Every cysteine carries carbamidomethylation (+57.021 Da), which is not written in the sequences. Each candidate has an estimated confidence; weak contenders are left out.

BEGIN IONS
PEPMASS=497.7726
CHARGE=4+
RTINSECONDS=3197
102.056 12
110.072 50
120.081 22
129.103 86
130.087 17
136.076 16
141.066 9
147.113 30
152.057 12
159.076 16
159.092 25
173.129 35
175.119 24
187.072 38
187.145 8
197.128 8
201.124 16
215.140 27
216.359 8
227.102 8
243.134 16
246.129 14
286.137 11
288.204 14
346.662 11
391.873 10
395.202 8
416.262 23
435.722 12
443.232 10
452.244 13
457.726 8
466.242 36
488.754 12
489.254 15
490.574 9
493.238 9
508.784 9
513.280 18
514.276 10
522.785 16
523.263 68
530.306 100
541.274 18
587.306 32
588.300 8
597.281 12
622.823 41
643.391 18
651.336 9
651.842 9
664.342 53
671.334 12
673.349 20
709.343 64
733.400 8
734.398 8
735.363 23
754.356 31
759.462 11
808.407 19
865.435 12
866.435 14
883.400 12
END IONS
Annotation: 175.119 is y1 | 288.204 is y2 | 416.262 is y3 | 530.306 is y4 | 643.391 is y5 | 466.242 is b8^2 | 522.785 is b9^2 | 587.306 is b10^2 | 391.873 is b10^3 | 622.823 is b11^2 | 673.349 is b12^2 | 513.280 is y4-NH3 | 865.435 is y15-NH3^2 | 457.726 is b8-NH3^2 | 514.276 is b9-NH3^2 | 664.342 is b12-H2O^2 | 102.056 is Imm-E | 110.072 is Imm-H
Putative peptide: KLQSEHAHLEATINQLR
Confidence: 99%
PTMs: none; Chemical formula: C85H142N28O27; Explained intensity: 37%; Bond coverage: 9 of 16; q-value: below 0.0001
Probable co-eluting peptide: GEVWGAGYR, 2+, precursor 497.74. Ions: 187.072 is b2 | 395.202 is y3 | 523.263 is y5 | 709.343 is y6 | 808.407 is y7

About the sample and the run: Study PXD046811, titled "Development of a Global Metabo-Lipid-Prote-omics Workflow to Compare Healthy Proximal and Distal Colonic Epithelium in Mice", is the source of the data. Sample origin: Mus musculus. Experimental condition: genotype: wild type; health: healthy. The protease here was trypsin. The mass spectrometer used was Q Exactive HF-X, with HCD as the fragmentation method.